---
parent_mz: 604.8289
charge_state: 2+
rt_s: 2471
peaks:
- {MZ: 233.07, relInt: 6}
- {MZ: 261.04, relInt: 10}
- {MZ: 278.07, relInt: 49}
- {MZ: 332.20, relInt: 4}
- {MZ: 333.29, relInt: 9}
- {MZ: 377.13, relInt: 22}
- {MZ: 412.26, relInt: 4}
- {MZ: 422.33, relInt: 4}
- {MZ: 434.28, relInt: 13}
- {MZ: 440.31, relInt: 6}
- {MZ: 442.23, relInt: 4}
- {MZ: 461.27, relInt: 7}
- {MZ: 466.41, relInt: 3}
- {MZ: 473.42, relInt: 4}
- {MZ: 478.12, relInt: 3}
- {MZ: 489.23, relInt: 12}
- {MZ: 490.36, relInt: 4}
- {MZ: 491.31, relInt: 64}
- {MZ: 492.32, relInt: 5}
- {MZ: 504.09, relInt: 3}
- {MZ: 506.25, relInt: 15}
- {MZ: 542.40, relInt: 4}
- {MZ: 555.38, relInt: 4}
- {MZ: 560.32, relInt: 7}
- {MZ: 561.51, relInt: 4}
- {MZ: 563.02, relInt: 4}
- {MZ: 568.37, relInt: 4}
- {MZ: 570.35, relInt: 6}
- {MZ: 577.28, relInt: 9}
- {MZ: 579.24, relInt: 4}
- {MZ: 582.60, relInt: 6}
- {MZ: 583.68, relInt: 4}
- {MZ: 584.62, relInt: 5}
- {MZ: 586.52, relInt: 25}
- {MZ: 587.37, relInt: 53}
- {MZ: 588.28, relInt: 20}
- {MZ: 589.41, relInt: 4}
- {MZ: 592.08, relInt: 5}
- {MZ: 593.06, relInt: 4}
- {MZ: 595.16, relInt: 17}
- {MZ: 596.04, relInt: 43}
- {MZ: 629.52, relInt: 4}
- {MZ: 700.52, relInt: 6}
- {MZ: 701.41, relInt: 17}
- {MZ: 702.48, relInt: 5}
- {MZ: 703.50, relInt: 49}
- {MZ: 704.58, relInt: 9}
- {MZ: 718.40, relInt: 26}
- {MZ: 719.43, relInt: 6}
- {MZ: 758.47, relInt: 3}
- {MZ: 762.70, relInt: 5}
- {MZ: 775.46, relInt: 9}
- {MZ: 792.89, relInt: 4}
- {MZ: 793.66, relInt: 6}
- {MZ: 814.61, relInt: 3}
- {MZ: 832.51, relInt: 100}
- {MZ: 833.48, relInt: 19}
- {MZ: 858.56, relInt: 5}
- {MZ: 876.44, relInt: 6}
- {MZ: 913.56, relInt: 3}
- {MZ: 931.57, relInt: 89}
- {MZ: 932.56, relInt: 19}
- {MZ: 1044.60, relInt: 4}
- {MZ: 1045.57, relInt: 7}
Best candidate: YNVEVLGTSVK
Chance of being right: 99%
Precursor mass error: -1.3 ppm | Backbone bonds with an ion: 6 of 10 | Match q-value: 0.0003 | Precursor neutral mass: 1207.643 Da | Order not shown by the fragments: Y1-N2, V5-L6, S9-K11
Interpreted peaks: 832.51 y8; 931.57 y9; 491.31 y5; 587.37 y6-NH3 or b5-H2O; 278.07 b2; 703.50 y7; 596.04 precursor-H2O++; 718.40 b6; 377.13 b3; 932.56 y9 13C; 833.48 y8 13C; 701.41 b6-NH3; 506.25 b4; 434.28 y4; 489.23 b4-NH3; 261.04 b2-NH3; 577.28 a5; 704.58 y7 13C; 775.46 b7; 333.29 y3; 876.44 b8; 719.43 b6 13C; 702.48 b6-NH3 13C; 492.32 y5 13C; 858.56 b8-H2O; 490.36 b4-NH3 13C; 1044.60 b10-H2O; 913.56 y9-H2O; 466.41 y9++; 758.47 b7-NH3

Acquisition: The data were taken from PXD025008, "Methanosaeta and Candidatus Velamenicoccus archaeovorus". Conditions of this sample: run type: fraction series; organism: Methanosaeta and Candidatus Velamenicoccus archaeovorus (enrichment culture); material: cells; medium: methanogenic medium with limonene as carbon source; fraction: gel slice 02. The peptides result from digestion with trypsin. Fragmentation: CID; instrument: LTQ Orbitrap Velos. Fragment tolerance: 0.5 m/z.